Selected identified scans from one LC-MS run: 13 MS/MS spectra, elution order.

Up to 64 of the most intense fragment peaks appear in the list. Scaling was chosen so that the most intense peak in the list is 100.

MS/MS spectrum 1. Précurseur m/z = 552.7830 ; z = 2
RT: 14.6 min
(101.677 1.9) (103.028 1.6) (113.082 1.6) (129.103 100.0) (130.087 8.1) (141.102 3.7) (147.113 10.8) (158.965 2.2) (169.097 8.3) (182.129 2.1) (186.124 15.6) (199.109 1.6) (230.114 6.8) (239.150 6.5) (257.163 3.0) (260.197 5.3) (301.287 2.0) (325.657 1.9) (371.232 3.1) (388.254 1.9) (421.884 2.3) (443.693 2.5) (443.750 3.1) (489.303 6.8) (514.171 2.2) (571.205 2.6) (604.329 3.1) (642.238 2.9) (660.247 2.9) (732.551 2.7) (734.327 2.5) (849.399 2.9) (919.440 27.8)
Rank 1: GKAEDDTQIK
Confidence in the match: 0.99
Alternative assignments: none close
Calculated mass: 1103.5459 Da
Bond coverage: 7 of 9
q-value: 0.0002
Fragment matches: 147.113 [y1 +K]; 260.197 [y2 +I]; 388.254 [y3 +Q]; 489.303 [y4 +T]; 604.329 [y5 +D]; 919.440 [y8 +AED]; 186.124 [b2 +GK]; 257.163 [b3 +A]; 129.103 [y1-H2O]; 130.087 [y1-NH3]; 371.232 [y3-NH3]; 169.097 [b2-NH3]; 239.150 [b3-H2O]

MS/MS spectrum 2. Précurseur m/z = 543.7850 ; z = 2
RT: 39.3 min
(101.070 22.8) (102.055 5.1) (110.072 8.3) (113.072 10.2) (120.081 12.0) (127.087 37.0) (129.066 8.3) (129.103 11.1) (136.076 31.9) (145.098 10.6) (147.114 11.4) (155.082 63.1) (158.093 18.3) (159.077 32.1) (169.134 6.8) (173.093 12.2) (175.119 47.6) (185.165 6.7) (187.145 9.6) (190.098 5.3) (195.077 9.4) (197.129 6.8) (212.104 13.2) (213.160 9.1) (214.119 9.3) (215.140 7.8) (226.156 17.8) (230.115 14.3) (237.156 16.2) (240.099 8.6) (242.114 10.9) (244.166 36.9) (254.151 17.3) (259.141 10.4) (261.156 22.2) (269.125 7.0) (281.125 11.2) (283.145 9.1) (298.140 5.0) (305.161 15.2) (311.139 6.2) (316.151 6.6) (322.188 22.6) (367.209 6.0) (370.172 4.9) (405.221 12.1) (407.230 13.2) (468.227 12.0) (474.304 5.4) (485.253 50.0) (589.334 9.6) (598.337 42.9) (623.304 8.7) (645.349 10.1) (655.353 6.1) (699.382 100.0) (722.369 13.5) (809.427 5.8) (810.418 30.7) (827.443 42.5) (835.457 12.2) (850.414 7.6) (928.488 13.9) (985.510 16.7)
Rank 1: TGTQTLYFR
Confidence in the match: 0.99
Alternative assignments: none close
Calculated mass: 1085.5506 Da
Bond coverage: 8 of 8
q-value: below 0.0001
Fragment matches: 175.119 [y1 +R]; 322.188 [y2 +F]; 485.253 [y3 +Y]; 598.337 [y4 +L]; 699.382 [y5 +T]; 827.443 [y6 +Q]; 928.488 [y7 +T]; 985.510 [y8 +G]; 159.077 [b2 +TG]; 158.093 [y1-NH3]; 305.161 [y2-NH3]; 468.227 [y3-NH3]; 809.427 [y6-H2O]; 810.418 [y6-NH3]; 405.221 [y6-H2O^2]; 242.114 [b3-H2O]; 370.172 [b4-H2O]; 187.145 [internal-TL-CO]; 197.129 [internal-TL-H2O]; 212.104 [internal-TQ-H2O]; 215.140 [internal-TL]; 230.115 [internal-TQ]; 283.145 [internal-YF-CO]; 311.139 [internal-YF]; 101.070 [immonium Q]; 120.081 [immonium F]; 136.076 [immonium Y]

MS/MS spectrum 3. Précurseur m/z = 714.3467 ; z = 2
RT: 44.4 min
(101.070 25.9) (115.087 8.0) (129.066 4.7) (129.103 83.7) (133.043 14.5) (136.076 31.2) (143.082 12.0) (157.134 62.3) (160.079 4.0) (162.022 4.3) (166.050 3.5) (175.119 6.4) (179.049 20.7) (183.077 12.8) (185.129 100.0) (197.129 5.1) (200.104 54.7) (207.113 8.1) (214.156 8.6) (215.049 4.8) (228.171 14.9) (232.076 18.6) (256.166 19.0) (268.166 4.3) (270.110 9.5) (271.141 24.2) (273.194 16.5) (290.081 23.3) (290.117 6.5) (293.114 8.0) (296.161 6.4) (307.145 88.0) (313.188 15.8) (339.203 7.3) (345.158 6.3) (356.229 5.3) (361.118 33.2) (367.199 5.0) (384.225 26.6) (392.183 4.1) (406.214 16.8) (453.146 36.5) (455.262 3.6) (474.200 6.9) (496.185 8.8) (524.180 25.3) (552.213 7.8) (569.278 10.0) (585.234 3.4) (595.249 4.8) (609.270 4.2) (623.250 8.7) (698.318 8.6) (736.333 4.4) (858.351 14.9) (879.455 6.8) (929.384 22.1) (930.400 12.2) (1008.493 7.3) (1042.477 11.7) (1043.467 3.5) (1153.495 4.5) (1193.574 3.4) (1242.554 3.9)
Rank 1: AYNAEAEVLYER
Confidence in the match: 0.90
Alternative assignments: none close
Calculated mass: 1426.6729 Da
Bond coverage: 4 of 11
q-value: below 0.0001
Fragment matches: 175.119 [y1 +R]; 879.455 [y7]; 1008.493 [y8 +E]; 1193.574 [y10 +NA]; 207.113 [a2]; 136.076 [immonium Y]
Apparently also in the isolation window: LAAQIAC(cam)EYVKC(cam)/2 at m/z 713.35, with 179.049 [y1]; 185.129 [b2]; 256.166 [b3]; 307.145 [y2]; 384.225 [b4]; 406.214 [y3]; 569.278 [y4]; 698.318 [y5]; 858.351 [y6]; 929.384 [y7]

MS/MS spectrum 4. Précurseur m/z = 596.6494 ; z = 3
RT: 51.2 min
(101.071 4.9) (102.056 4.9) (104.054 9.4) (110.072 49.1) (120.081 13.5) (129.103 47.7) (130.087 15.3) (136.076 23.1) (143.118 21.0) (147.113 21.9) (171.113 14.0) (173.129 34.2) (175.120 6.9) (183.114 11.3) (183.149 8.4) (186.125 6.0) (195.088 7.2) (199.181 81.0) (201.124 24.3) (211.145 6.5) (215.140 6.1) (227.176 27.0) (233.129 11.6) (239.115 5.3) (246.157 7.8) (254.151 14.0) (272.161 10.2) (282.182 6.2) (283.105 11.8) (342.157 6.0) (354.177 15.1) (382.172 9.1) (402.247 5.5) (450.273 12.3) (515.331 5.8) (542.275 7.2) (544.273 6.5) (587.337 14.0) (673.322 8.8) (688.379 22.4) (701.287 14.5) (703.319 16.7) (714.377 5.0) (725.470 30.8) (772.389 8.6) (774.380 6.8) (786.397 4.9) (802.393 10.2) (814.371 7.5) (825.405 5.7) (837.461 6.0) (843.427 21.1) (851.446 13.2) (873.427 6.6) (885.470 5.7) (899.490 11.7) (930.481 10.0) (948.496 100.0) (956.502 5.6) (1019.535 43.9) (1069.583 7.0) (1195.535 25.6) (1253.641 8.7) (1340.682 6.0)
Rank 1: KEC(cam)PFTHYPLILGGR
Confidence in the match: 0.90
Alternative assignments: none close
Calculated mass: 1786.9189 Da
Bond coverage: 5 of 14
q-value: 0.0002
Fragment matches: 175.120 [y1 +R]; 402.247 [y4 +LGG]; 515.331 [y5 +I]; 725.470 [y7 +PL]; 382.172 [b6^2]; 102.056 [immonium E]; 110.072 [immonium H]; 120.081 [immonium F]; 136.076 [immonium Y]
Apparently also in the isolation window: ILEGGKTEAVAVTVAPYTHGFVK/4 at m/z 597.58, with 147.113 [y1]; 227.176 [b2]; 450.273 [y4]; 688.379 [y6]; 851.446 [y7]; 899.490 [b9]; 948.496 [y8]; 1019.535 [y9]

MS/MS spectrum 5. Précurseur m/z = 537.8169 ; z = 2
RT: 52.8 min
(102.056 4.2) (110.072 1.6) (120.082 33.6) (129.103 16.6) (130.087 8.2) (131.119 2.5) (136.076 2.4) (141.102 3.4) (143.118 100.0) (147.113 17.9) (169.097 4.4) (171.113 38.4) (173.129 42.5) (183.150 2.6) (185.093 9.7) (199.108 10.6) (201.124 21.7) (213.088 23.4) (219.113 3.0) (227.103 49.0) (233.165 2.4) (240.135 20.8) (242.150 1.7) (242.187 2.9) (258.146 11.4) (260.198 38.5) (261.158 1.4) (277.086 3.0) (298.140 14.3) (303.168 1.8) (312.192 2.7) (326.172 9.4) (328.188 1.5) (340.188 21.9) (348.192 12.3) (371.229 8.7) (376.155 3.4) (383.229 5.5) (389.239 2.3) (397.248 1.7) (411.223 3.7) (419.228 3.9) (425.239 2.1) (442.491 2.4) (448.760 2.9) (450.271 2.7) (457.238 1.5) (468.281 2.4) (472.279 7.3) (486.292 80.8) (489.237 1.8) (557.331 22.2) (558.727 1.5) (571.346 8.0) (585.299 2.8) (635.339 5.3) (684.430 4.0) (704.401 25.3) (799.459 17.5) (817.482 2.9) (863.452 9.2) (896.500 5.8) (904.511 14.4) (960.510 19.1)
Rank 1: AVSLFAPEIK
Confidence in the match: 0.99
Alternative assignments: none close
Calculated mass: 1073.6121 Da
Bond coverage: 8 of 9
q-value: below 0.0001
Fragment matches: 147.113 [y1 +K]; 260.198 [y2 +I]; 389.239 [y3 +E]; 486.292 [y4 +P]; 557.331 [y5 +A]; 704.401 [y6 +F]; 817.482 [y7 +L]; 904.511 [y8 +S]; 171.113 [b2 +AV]; 258.146 [b3 +S]; 371.229 [b4 +L]; 129.103 [y1-H2O]; 130.087 [y1-NH3]; 242.187 [y2-H2O]; 468.281 [y4-H2O]; 240.135 [b3-H2O]; 143.118 [a2]; 141.102 [internal-AP-CO]; 169.097 [internal-AP]; 173.129 [internal-SL-CO]; 199.108 [internal-PE-CO]; 201.124 [internal-SL]; 219.113 [internal-FA]; 227.103 [internal-PE]; 233.165 [internal-LF-CO]; 261.158 [internal-LF]; 298.140 [internal-APE]; 340.188 [internal-PEI]; 348.192 [internal-SLF]; 411.223 [internal-APEI]; 419.228 [internal-SLFA]; 102.056 [immonium E]; 120.082 [immonium F]

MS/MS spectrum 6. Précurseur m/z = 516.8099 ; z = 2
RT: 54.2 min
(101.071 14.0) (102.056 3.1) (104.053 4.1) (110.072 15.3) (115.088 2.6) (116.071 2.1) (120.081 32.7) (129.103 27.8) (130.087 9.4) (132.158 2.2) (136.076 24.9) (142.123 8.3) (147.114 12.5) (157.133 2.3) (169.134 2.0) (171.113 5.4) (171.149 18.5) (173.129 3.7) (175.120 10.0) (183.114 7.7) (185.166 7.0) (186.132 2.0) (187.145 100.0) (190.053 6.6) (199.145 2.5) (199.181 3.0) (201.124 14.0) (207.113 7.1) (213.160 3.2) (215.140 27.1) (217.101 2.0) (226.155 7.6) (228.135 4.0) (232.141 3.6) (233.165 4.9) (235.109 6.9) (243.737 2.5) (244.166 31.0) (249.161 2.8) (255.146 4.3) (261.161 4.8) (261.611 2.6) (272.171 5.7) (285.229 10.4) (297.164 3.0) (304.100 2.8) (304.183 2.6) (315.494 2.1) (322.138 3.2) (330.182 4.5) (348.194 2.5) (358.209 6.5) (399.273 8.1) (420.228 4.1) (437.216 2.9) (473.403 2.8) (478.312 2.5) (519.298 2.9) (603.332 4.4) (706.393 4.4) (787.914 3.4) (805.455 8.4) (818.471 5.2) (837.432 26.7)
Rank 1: TILFSLNPK
Confidence in the match: 0.95
Alternative assignments: none close
Calculated mass: 1031.6015 Da
Bond coverage: 4 of 8
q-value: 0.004
Fragment matches: 147.114 [y1 +K]; 244.166 [y2 +P]; 358.209 [y3 +N]; 818.471 [y7]; 215.140 [b2 +TI]; 129.103 [y1-H2O]; 130.087 [y1-NH3]; 226.155 [y2-H2O]; 187.145 [a2]; 330.182 [internal-LFS-H2O]; 348.194 [internal-LFS]; 120.081 [immonium F]

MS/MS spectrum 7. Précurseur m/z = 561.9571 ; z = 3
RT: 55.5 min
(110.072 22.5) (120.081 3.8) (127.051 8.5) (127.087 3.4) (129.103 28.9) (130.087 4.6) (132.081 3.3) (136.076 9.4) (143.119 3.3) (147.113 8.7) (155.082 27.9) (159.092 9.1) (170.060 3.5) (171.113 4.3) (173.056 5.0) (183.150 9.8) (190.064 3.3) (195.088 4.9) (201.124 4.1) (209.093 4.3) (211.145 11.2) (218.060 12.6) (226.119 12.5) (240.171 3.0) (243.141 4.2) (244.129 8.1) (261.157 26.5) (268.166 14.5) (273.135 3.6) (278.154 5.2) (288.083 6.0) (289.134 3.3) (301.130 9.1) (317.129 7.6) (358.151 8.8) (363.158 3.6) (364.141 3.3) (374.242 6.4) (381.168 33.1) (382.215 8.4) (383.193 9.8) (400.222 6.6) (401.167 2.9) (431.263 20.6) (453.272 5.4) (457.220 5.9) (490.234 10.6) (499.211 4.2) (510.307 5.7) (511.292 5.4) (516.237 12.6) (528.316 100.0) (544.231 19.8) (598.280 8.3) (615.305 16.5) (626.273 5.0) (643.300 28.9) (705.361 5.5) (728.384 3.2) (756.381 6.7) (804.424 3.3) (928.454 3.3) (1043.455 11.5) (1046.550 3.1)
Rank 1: WGHYVIGDDIPGLNK
Confidence in the match: 0.99
Alternative assignments: none close
Calculated mass: 1682.8417 Da
Bond coverage: 10 of 14
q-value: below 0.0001
Fragment matches: 147.113 [y1 +K]; 261.157 [y2 +N]; 374.242 [y3 +L]; 431.263 [y4 +G]; 528.316 [y5 +P]; 381.168 [b3 +WGH]; 544.231 [b4 +Y]; 643.300 [b5 +V]; 756.381 [b6 +I]; 1043.455 [b9 +GDD]; 129.103 [y1-H2O]; 130.087 [y1-NH3]; 244.129 [y2-NH3]; 511.292 [y5-NH3]; 363.158 [b3-H2O]; 516.237 [a4]; 615.305 [a5]; 127.087 [internal-PG-CO]; 143.119 [internal-IG-CO]; 155.082 [internal-PG]; 171.113 [internal-IG]; 173.056 [internal-GD]; 183.150 [internal-IP-CO]; 195.088 [internal-GH]; 211.145 [internal-IP]; 268.166 [internal-IPG]; 273.135 [internal-HY-CO]; 288.083 [internal-GDD]; 301.130 [internal-HY]; 358.151 [internal-GHY]; 383.193 [internal-DIPG]; 401.167 [internal-IGDD]; 457.220 [internal-GHYV]; 110.072 [immonium H]; 136.076 [immonium Y]; 159.092 [immonium W]

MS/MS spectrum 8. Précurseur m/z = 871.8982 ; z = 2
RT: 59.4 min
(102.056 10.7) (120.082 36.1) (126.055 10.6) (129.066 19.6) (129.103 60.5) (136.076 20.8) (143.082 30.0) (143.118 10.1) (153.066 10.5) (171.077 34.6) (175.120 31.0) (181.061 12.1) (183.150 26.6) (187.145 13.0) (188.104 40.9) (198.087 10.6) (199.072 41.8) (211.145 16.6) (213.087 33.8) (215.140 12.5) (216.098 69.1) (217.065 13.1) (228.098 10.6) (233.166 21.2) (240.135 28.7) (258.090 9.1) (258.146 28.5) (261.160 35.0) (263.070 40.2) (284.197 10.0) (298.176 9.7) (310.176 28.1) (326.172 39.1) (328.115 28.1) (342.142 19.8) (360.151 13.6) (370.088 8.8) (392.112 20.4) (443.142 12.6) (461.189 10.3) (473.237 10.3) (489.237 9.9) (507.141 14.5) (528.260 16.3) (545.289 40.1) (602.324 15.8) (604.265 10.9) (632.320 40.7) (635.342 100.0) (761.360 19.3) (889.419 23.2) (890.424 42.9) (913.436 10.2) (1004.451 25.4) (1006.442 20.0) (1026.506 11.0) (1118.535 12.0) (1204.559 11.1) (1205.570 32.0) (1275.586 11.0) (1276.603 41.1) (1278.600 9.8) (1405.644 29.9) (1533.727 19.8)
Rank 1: M(ox)DEDPILYDPDIYK
Confidence in the match: 0.99
Alternative assignments: none close
Calculated mass: 1741.7757 Da
Bond coverage: 7 of 13
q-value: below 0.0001
Fragment matches: 310.176 [y2 +YK]; 635.342 [y5 +PDI]; 913.436 [y7 +YD]; 1026.506 [y8 +L]; 263.070 [b2 +M(ox)D]; 392.112 [b3 +E]; 507.141 [b4 +D]; 129.103 [y1-H2O]; 199.072 [b2-CH4SO]; 328.115 [b3-CH4SO]; 443.142 [b4-CH4SO]; 102.056 [immonium E]; 136.076 [immonium Y]

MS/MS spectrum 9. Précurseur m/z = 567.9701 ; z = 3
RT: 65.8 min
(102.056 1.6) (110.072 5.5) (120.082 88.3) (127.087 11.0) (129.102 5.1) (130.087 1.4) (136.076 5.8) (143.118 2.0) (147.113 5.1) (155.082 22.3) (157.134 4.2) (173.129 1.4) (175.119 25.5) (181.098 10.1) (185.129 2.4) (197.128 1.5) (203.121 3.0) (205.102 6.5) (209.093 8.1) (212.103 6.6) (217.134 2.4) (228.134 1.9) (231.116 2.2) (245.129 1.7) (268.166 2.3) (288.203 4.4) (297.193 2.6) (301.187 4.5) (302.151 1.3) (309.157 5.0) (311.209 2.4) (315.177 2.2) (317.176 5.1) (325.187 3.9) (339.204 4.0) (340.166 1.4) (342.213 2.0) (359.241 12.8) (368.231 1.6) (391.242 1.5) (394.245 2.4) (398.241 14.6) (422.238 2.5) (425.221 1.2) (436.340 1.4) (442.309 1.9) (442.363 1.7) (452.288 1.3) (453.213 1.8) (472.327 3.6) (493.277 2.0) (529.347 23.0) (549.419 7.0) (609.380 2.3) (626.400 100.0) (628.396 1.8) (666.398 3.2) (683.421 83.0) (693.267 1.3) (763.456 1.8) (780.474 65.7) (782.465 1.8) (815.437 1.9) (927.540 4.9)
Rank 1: MVLESGIDIFAQPPGK
Confidence in the match: 0.90
Alternative assignments: none close
Calculated mass: 1700.8807 Da
Bond coverage: 4 of 15
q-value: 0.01
Fragment matches: 147.113 [y1 +K]; 301.187 [y3 +PG]; 398.241 [y4 +P]; 231.116 [b2 +MV]; 129.102 [y1-H2O]; 130.087 [y1-NH3]; 203.121 [a2]; 102.056 [immonium E]; 120.082 [immonium F]

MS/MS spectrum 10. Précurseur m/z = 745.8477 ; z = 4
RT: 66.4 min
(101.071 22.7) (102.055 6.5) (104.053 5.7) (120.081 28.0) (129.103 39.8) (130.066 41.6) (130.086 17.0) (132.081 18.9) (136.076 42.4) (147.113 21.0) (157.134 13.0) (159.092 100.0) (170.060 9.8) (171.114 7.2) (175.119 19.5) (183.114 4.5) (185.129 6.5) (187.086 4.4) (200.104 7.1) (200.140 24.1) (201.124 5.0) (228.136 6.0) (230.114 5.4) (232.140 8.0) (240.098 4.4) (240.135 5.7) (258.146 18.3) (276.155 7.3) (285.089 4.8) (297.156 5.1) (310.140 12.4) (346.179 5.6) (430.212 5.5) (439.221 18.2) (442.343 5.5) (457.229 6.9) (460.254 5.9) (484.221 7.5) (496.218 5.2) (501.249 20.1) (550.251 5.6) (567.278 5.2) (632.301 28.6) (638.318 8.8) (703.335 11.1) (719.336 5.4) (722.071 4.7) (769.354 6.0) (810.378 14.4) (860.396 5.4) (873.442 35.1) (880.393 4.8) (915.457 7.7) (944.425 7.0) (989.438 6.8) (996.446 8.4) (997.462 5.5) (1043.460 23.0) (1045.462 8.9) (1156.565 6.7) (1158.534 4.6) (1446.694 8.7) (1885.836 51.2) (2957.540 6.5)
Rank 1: WDKAPPDWVSMERNEIEQMAQYEK
Confidence in the match: 0.90
Alternative assignments: none close
Calculated mass: 2979.3531 Da
Bond coverage: 11 of 23
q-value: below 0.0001
Fragment matches: 147.113 [y1 +K]; 276.155 [y2 +E]; 439.221 [y3 +Y]; 567.278 [y4 +Q]; 638.318 [y5 +A]; 769.354 [y6 +M]; 1885.836 [y15]; 430.212 [b3 +WDK]; 501.249 [b4 +A]; 810.378 [b7 +PPD]; 996.446 [b8 +W]; 129.103 [y1-H2O]; 130.086 [y1-NH3]; 258.146 [y2-H2O]; 130.066 [y2-NH3^2]; 550.251 [y4-NH3]; 880.393 [y7-NH3]; 484.221 [b4-NH3]; 200.104 [internal-AQ]; 200.140 [internal-KA]; 310.140 [internal-PPD]; 496.218 [internal-PPDW]; 101.071 [immonium Q]; 102.055 [immonium E]; 104.053 [immonium M]; 136.076 [immonium Y]; 159.092 [immonium W]

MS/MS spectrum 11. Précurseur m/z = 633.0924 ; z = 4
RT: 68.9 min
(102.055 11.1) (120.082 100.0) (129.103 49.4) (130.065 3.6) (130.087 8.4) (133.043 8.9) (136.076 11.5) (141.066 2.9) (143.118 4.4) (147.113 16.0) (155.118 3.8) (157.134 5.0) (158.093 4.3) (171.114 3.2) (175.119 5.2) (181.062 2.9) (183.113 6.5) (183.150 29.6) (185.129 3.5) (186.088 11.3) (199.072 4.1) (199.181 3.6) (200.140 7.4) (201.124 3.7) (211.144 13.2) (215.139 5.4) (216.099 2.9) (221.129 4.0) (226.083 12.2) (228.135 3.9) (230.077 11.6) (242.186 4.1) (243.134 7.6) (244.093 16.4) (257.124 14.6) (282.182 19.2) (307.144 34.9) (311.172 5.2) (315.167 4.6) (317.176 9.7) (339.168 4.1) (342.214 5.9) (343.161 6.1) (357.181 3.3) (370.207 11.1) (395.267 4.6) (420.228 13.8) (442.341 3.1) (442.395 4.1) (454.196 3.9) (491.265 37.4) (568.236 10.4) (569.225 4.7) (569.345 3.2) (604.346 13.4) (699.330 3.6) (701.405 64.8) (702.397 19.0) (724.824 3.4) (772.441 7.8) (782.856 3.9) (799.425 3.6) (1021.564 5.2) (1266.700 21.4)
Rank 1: ENIDGGLIGGAALKAETFAPIALC(cam)K
Confidence in the match: 0.90
Alternative assignments: none close
Calculated mass: 2528.3309 Da
Bond coverage: 10 of 24
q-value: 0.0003
Fragment matches: 147.113 [y1 +K]; 307.144 [y2 +C(cam)]; 420.228 [y3 +L]; 491.265 [y4 +A]; 604.346 [y5 +I]; 701.405 [y6 +P]; 772.441 [y7 +A]; 244.093 [b2 +EN]; 357.181 [b3 +I]; 699.330 [b7]; 129.103 [y1-H2O]; 130.087 [y1-NH3]; 226.083 [b2-H2O]; 339.168 [b3-H2O]; 454.196 [b4-H2O]; 568.236 [b6-H2O]; 569.225 [b6-NH3]; 102.055 [a1]; 216.099 [a2]; 143.118 [internal-GL-CO]; 157.134 [internal-AL-CO]; 171.114 [internal-GL]; 183.150 [internal-PI-CO]; 185.129 [internal-AL]; 186.088 [internal-GGA]; 200.140 [internal-KA]; 211.144 [internal-PI]; 228.135 [internal-NI]; 230.077 [internal-DGG]; 242.186 [internal-LK]; 257.124 [internal-GGAA]; 282.182 [internal-API]; 343.161 [internal-NID]; 395.267 [internal-PIAL]; 120.082 [immonium F]; 133.043 [immonium C(cam)]

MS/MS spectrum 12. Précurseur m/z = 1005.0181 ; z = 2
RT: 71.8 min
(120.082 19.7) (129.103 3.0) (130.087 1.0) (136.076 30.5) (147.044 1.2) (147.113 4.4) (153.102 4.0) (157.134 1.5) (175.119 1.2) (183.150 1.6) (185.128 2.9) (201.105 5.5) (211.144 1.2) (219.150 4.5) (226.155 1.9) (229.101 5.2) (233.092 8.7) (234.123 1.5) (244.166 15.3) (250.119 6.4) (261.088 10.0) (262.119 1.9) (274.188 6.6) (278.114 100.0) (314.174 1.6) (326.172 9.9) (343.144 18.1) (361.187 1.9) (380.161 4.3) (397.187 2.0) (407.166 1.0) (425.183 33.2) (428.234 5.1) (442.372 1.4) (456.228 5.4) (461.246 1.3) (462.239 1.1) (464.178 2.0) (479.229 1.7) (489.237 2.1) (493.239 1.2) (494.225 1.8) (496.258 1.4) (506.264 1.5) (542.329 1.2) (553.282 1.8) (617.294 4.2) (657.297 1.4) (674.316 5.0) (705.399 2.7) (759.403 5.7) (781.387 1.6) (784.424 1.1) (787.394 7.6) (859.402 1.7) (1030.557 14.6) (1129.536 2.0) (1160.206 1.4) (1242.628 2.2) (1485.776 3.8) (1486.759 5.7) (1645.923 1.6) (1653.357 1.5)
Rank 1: YNFVPMNLPLDYQGIPK
Confidence in the match: 0.99
Alternative assignments: none close
Calculated mass: 2008.0128 Da
Bond coverage: 8 of 16
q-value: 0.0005
Fragment matches: 147.113 [y1 +K]; 244.166 [y2 +P]; 542.329 [y5 +QGI]; 705.399 [y6 +Y]; 1030.557 [y9 +PLD]; 1485.776 [y13]; 278.114 [b2 +YN]; 425.183 [b3 +F]; 129.103 [y1-H2O]; 130.087 [y1-NH3]; 226.155 [y2-H2O]; 784.424 [y14-NH3^2]; 261.088 [b2-NH3]; 407.166 [b3-H2O]; 250.119 [a2]; 397.187 [a3]; 183.150 [internal-LP-CO]; 201.105 [internal-PM-CO]; 211.144 [internal-LP]; 229.101 [internal-PM]; 234.123 [internal-NF-CO]; 262.119 [internal-NF]; 326.172 [internal-PLD]; 343.144 [internal-PMN]; 361.187 [internal-NFV]; 456.228 [internal-PMNL]; 462.239 [internal-YQGI]; 464.178 [internal-DYQG]; 489.237 [internal-PLDY]; 553.282 [internal-PMNLP]; 617.294 [internal-PLDYQ]; 674.316 [internal-PLDYQG]; 120.082 [immonium F]; 136.076 [immonium Y]

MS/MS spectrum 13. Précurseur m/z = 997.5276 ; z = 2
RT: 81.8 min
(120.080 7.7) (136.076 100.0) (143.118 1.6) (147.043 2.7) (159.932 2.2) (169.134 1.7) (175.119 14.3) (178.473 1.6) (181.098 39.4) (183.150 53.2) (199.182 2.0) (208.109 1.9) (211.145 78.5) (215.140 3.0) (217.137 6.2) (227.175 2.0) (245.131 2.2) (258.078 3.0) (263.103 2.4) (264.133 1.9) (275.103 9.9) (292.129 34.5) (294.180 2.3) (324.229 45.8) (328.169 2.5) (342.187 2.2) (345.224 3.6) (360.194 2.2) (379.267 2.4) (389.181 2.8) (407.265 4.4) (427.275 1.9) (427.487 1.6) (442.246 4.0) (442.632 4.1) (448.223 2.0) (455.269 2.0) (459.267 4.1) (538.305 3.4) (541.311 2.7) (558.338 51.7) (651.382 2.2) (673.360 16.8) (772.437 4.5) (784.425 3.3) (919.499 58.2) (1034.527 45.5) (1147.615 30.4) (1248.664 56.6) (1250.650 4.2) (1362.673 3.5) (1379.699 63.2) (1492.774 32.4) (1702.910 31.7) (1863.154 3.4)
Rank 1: YQPLLMTLDFVDVNGIR
Confidence in the match: 0.99
Alternative assignments: none close
Calculated mass: 1993.0343 Da
Bond coverage: 14 of 16
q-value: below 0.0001
Fragment matches: 175.119 [y1 +R]; 345.224 [y3 +GI]; 459.267 [y4 +N]; 558.338 [y5 +V]; 673.360 [y6 +D]; 772.437 [y7 +V]; 919.499 [y8 +F]; 1034.527 [y9 +D]; 1147.615 [y10 +L]; 1248.664 [y11 +T]; 1379.699 [y12 +M]; 1492.774 [y13 +L]; 1702.910 [y15 +PL]; 292.129 [b2 +YQ]; 389.181 [b3 +P]; 442.246 [y4-NH3]; 541.311 [y5-NH3]; 1362.673 [y12-NH3]; 275.103 [b2-NH3]; 264.133 [a2]; 183.150 [internal-PL-CO]; 199.182 [internal-LL-CO]; 211.145 [internal-PL]; 215.140 [internal-TL]; 217.137 [internal-LM-CO]; 227.175 [internal-LL]; 245.131 [internal-LM]; 263.103 [internal-DF]; 324.229 [internal-PLL]; 455.269 [internal-PLLM]; 120.080 [immonium F]; 136.076 [immonium Y]

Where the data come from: Experimental condition: material: cell pellet. Digestion: trypsin. MS used: Q Exactive.